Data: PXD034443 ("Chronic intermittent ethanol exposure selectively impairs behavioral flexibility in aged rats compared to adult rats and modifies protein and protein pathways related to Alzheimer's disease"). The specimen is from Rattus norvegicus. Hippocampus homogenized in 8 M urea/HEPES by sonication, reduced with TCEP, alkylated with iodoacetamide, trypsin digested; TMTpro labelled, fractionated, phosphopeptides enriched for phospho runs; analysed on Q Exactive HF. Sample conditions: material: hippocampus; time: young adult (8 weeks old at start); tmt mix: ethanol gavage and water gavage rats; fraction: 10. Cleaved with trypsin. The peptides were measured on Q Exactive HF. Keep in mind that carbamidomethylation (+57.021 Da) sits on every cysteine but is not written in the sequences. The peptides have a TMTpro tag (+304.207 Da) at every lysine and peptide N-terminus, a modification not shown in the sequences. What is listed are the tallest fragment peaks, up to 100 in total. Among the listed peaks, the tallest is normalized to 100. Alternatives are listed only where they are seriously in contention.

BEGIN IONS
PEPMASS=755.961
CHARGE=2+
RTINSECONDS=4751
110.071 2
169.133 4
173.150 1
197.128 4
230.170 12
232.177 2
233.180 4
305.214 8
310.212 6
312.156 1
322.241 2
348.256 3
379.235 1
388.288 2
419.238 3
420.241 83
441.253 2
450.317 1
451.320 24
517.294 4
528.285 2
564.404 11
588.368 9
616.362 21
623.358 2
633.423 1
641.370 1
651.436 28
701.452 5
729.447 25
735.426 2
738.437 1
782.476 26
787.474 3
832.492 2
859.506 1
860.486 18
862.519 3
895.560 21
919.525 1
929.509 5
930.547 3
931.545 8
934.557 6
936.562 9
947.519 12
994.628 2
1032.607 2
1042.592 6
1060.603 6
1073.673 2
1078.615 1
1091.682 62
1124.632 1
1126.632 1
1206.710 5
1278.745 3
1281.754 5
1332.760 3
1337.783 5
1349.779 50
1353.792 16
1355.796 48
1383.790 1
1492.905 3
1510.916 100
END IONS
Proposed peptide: DPVLMSLK
Probability correct: 0.99
Runners-up: none close
Mods: only the fixed ones; Formula: C56[13C]14H121N11[15N]4O18S; Calculated monoisotopic mass: 1509.9086 Da; Backbone bonds with an ion: 7 of 7; Protein match: Coronin (Coro2b, F1LMV9); Position in protein: 391-398; Precursor neutral mass: 1509.907 Da; Order taken from the database: none
Ions assigned: 1510.916 is prec | 420.241 is b1 | 1091.682 is y7 | 651.436 is y3 | 782.476 is y4 | 729.447 is b4 | 451.320 is y1 | 895.560 is y5 | 616.362 is b3 | 860.486 is b5 | 947.519 is b6 | 564.404 is y2 | 588.368 is a3 | 305.214 is tag ion | 1060.603 is b7 | 1042.592 is b7-H2O | 310.212 is internal-PVL | 929.509 is b6-H2O | 701.452 is a4 | 517.294 is b2 | 169.133 is internal-PV-CO | 197.128 is internal-PV | 1073.673 is y7-H2O | 441.253 is internal-PVLM | 994.628 is y6 | 528.285 is internal-PVLMS | 832.492 is a5 | 1032.607 is a7 | 919.525 is a6 | 641.370 is internal-PVLMSL | 633.423 is y3-H2O